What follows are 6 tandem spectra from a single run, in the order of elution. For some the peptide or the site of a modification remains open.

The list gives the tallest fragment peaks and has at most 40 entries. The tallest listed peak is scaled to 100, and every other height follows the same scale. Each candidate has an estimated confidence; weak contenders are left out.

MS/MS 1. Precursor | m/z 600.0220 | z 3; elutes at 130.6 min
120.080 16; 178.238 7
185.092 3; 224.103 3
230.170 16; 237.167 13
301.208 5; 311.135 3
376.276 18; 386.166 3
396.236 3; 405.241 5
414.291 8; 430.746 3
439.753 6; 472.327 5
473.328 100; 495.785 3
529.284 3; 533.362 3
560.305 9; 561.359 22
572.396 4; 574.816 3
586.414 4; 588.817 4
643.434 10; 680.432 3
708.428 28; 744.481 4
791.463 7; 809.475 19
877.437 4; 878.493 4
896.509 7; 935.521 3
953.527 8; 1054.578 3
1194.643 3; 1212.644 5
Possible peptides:
  [TMT6plex]-AIFFTSGTTGLPK[TMT6plex] | near certain, 99%
Modifications: a TMT 6/10/11-plex tag on the N-terminus and a TMT 6/10/11-plex tag on K13
Theoretical neutral mass: 1797.0442 Da
Matched intensity: 82%
Bond coverage: 12 of 12
From protein: medium-chain acyl-CoA ligase (ACSM1, A0ABI7Z394)
Location: 222-234
Fragment matches: 120.08 is F immonium; 230.17 is cleaved tag; 237.17 is y2^2; 301.21 is b1; 376.28 is y1; 414.29 is b2; 473.33 is y2; 533.36 is a3; 561.36 is b3; 586.41 is y3; 643.43 is y4; 680.43 is a4; 708.43 is b4; 744.48 is y5; 791.46 is b5-H2O; 809.48 is b5; 878.49 is b6-H2O; 896.51 is b6; 935.52 is b7-H2O; 953.53 is b7; 1054.58 is b8; 1194.64 is b10-H2O; 1212.64 is b10

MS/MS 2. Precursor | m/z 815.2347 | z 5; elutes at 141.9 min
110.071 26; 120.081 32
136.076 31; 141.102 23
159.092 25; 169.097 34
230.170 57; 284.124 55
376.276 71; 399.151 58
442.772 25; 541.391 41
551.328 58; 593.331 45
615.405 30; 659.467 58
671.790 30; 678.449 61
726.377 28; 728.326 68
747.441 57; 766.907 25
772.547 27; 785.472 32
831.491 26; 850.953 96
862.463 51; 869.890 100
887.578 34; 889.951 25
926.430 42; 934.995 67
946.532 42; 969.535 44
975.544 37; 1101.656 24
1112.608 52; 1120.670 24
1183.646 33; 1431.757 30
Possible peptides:
  [TMT6plex]-KGSITSVQAIYVPADDLTDPAPATTFAHLDATTVLSR | toss-up, 45%
  K[TMT6plex]GSITSVQAIYVPADDLTDPAPATTFAHLDATTVLSR | long shot, 35%
  GK[TMT6plex]SITSVQAIYVPADDLTDPAPATTFAHLDATTVLSR | long shot, 5%
Fragment matches for the first candidate: 110.07 is H immonium; 120.08 is F immonium; 136.08 is Y immonium; 141.10 is int. PA-CO; 169.10 is int. PA; 230.17 is cleaved tag; 284.12 is int. PAD; 399.15 is int. PADD; 442.77 is b7-H2O^2; 551.33 is b9^2; 615.41 is b4; 747.44 is y7; 766.91 is y14^2; 785.47 is b6-H2O; 850.95 is y16^2; 862.46 is y8; 935.00 is y18^2; 975.54 is y9; 1101.66 is b9; 1112.61 is y10; 1183.65 is y11; 1431.76 is y13

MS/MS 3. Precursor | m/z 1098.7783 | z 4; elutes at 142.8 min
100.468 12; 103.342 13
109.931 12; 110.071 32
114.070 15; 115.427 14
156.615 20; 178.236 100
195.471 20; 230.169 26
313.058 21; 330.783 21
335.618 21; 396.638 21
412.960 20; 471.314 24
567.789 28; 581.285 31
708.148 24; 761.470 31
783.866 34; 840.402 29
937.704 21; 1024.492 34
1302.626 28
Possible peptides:
  [TMT6plex]-GLAYC[Carbamidomethyl]ETHYNQLFGDVC[Carbamidomethyl]YNC[Carbamidomethyl]SHVIEGDVVSALNK[TMT6plex] via the M+1 peak | toss-up, 55%
Fragment matches: 110.07 is H immonium; 230.17 is cleaved tag; 471.31 is b3; 581.29 is b8^2; 761.47 is y5; 783.87 is b11^2; 840.40 is b12^2; 1024.49 is b7

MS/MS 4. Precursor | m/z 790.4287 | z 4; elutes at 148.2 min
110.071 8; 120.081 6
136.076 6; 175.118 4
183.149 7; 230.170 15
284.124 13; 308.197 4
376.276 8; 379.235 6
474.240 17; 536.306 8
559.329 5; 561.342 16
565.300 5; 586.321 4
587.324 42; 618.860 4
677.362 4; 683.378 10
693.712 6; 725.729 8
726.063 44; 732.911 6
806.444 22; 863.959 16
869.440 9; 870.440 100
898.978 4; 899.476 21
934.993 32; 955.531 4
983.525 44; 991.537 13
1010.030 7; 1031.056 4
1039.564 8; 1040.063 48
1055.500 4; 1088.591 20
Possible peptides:
  [TMT6plex]-DELPADLPPLAADFVEDK[TMT6plex]EVC[Carbamidomethyl]K[TMT6plex] | likely, 75%
Fragment matches: 120.08 is F immonium; 230.17 is cleaved tag; 284.12 is int. PAD; 308.20 is int. LPP; 376.28 is y1; 379.24 is int. PPLA; 474.24 is b2; 536.31 is y2; 559.33 is a3; 561.34 is y5^2; 565.30 is int. PPLAAD; 587.32 is b3; 618.86 is y6^2; 683.38 is y7^2; 693.71 is y14^3; 726.06 is y15^3; 732.91 is y8^2; 806.44 is y9^2; 863.96 is y10^2; 870.44 is b6; 899.48 is y11^2; 934.99 is y12^2; 955.53 is a7; 983.53 is b7; 991.54 is y13^2; 1031.06 is y14-H2O^2; 1040.06 is y14^2; 1088.59 is y15^2

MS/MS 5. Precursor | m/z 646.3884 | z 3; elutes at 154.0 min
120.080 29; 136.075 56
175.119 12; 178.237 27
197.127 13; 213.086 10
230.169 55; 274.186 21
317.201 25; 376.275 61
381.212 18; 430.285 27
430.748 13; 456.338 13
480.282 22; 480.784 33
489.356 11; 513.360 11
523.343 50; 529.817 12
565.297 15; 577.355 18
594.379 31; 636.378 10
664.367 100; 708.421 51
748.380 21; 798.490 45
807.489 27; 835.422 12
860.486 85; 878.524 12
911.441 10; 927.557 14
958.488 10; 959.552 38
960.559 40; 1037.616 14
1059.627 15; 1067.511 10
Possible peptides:
  [TMT6plex]-MFGVPVVVAVNAFK[TMT6plex] via the M+1 peak | near certain, 99%
Modifications: a TMT 6/10/11-plex tag on the N-terminus and a TMT 6/10/11-plex tag on K14
Theoretical neutral mass: 1935.1422 Da
Matched intensity: 63%
Bond coverage: 10 of 13
From protein: C-1-tetrahydrofolate synthase, cytoplasmic (MTHFD1, A0ABI8A560)
Location: 747-760
Fragment matches: 120.08 is F immonium; 197.13 is int. VP; 230.17 is cleaved tag; 376.28 is y1; 480.28 is a2; 480.78 is y7-NH3^2; 523.34 is y2; 565.30 is b3; 577.36 is y3-NH3; 594.38 is y3; 664.37 is b4; 708.42 is y4; 807.49 is y5; 860.49 is b6; 878.52 is y6; 959.55 is b7; 960.56 is y7-NH3; 1059.63 is y8-NH3

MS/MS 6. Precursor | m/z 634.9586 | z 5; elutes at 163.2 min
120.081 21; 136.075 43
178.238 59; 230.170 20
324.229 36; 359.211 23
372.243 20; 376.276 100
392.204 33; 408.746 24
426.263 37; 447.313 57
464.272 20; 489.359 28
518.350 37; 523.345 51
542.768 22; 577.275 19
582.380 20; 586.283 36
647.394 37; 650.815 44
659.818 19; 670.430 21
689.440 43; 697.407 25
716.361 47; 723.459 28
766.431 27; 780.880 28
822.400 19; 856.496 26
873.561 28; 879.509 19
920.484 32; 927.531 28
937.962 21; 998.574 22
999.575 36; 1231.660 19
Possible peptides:
  [TMT6plex]-AVMDHVSDSFLETNVPLLVLIEAAK[TMT6plex] via the M+1 peak | near certain, 99%
Modifications: a TMT 6/10/11-plex tag on the N-terminus and a TMT 6/10/11-plex tag on K25
Theoretical neutral mass: 3168.7510 Da
Matched intensity: 49%
Bond coverage: 12 of 24
From protein: Catenin alpha 1 (CTNNA1, A0ABI7ZCV9)
Location: 407-431
Fragment matches: 120.08 is F immonium; 230.17 is cleaved tag; 324.23 is int. PLL; 376.28 is y1; 392.20 is b5^2; 447.31 is y2; 518.35 is y3; 542.77 is b8^2; 577.28 is b9-H2O^2; 586.28 is b9^2; 647.39 is y4; 650.82 is b10-H2O^2; 659.82 is b10^2; 716.36 is b11^2; 780.88 is b12^2; 822.40 is b13-H2O^2; 873.56 is y6; 937.96 is b15^2

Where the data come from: Sample origin: Felis catus. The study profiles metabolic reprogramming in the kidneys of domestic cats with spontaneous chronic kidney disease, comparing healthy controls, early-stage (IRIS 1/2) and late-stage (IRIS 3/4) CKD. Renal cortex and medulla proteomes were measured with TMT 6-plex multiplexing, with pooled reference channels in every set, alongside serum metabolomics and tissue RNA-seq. Experimental condition: material: kidney medulla. Digested with trypsin. Analysis was carried out on Orbitrap Fusion Lumos.